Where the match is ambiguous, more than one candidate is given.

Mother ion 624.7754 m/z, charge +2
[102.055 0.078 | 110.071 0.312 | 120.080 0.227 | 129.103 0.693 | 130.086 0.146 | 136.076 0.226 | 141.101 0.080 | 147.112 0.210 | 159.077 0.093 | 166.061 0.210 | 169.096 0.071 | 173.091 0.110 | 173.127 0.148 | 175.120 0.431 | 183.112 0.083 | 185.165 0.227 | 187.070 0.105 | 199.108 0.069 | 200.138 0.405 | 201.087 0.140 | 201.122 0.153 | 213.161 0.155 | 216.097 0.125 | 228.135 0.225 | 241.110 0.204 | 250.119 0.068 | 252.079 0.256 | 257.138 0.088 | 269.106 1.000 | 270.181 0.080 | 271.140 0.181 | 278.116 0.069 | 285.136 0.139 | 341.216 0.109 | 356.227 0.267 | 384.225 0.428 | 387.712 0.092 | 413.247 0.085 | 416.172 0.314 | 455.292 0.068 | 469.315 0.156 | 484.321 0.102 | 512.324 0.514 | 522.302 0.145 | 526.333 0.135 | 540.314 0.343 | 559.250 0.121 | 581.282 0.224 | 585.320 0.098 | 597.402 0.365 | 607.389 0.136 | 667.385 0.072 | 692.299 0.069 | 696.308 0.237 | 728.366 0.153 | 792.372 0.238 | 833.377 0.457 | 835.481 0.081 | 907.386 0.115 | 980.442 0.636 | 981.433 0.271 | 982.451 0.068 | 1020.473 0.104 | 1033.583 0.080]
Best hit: MHFHDC[Carbamidomethyl]FVR - 99%
Modified residues: carbamidomethylation on C6
Molecular formula: C55H77N17O13S2
Theoretical neutral mass: 1247.5328 Da
Precursor error: +2.7 ppm
Share of listed intensity explained: 32%
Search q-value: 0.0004
Order not fixed by the main ion series: C6-V8
Labelled peaks:
269.11,b2
980.44,y7
833.38,y6
175.12,y1
416.17,b3
110.07,imm. H
696.31,y5
120.08,imm. F
581.28,y4
241.11,a2
559.25,y8²⁺

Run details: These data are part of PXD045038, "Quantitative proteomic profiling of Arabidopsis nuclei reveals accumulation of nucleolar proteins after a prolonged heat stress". The material is from Arabidopsis thaliana. Recorded for this sample: strain: Col-0; material: seedling nuclei; time: 15-day-old seedlings; medium: MS medium with 1% sucrose; extract: nuclear protein extract. The proteins underwent trypsin digestion. Mass spectrometer: Q Exactive Plus.